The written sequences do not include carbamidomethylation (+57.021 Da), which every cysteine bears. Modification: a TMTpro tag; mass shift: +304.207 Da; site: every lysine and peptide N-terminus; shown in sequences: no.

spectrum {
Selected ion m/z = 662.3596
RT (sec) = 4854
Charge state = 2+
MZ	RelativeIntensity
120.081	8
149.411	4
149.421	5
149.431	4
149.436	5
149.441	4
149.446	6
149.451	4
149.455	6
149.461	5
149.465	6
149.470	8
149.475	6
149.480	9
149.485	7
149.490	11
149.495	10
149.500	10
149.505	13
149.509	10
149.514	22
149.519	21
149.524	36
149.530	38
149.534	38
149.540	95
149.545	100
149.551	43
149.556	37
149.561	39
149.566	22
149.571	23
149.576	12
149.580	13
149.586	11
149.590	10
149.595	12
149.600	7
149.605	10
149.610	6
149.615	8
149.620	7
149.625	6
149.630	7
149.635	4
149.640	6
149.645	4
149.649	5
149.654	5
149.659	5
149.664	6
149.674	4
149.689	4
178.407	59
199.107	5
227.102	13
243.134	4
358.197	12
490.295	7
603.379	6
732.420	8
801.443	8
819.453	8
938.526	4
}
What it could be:
1) NALESFPEL, tentative, 55%
2) something else, tentative, 45%
Peak identities:
ion	m/z
immonium F	120.081
y2-H2O	243.134
y3	358.197
b2	490.295
b3	603.379
b4	732.420
b5-H2O	801.443
b5	819.453

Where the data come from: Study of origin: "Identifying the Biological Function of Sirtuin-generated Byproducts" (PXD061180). The sample is from Homo sapiens. Cleavage enzyme: trypsin. Setup: Orbitrap Fusion Lumos, HCD.